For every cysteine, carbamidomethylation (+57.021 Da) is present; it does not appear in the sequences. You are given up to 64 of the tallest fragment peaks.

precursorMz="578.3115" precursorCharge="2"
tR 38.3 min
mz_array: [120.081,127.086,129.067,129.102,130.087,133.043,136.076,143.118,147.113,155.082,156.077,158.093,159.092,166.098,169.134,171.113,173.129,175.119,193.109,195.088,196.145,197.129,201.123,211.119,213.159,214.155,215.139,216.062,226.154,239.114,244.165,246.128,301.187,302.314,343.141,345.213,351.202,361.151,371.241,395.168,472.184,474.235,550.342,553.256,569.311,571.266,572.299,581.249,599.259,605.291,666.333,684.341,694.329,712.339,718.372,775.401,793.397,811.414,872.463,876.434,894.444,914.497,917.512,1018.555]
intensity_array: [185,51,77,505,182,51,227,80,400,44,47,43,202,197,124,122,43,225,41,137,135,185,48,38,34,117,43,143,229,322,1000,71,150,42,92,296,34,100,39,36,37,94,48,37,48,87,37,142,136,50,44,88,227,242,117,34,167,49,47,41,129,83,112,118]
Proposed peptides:
  HTSSWLVTPK, probability 0.99
Modified residues: none | Elemental formula: C53H82N14O15 | Cleavages seen: 7 of 9 | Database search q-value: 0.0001 | Measured neutral mass: 1154.608 Da | Stretches of unproven order: S3-W5
Labelled peaks: 147.113 [y1] | 244.165 [y2] | 345.213 [y3] | 917.512 [y8] | 1018.555 [y9] | 239.114 [b2] | 599.259 [b5] | 712.339 [b6] | 811.414 [b7] | 129.102 [y1-H2O] | 130.087 [y1-NH3] | 226.154 [y2-H2O] | 395.168 [b4-H2O] | 581.249 [b5-H2O] | 694.329 [b6-H2O] | 793.397 [b7-H2O] | 894.444 [b8-H2O] | 211.119 [a2] | 571.266 [a5] | 569.311 [precursor-H2O++] | 173.129 [int(VT-CO)] | 201.123 [int(VT)] | 213.159 [int(LV)] | 343.141 [int(SSW-H2O)] | 361.151 [int(SSW)] | 474.235 [int(SSWL)] | 159.092 [immonium W]

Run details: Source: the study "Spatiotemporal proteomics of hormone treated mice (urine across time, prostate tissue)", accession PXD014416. Taxon: Mus musculus. Sample details: material: prostate; treatment: untreated; time: 8 weeks. enzyme=trypsin. The mass spectrometer used was Q Exactive, with HCD as the fragmentation method.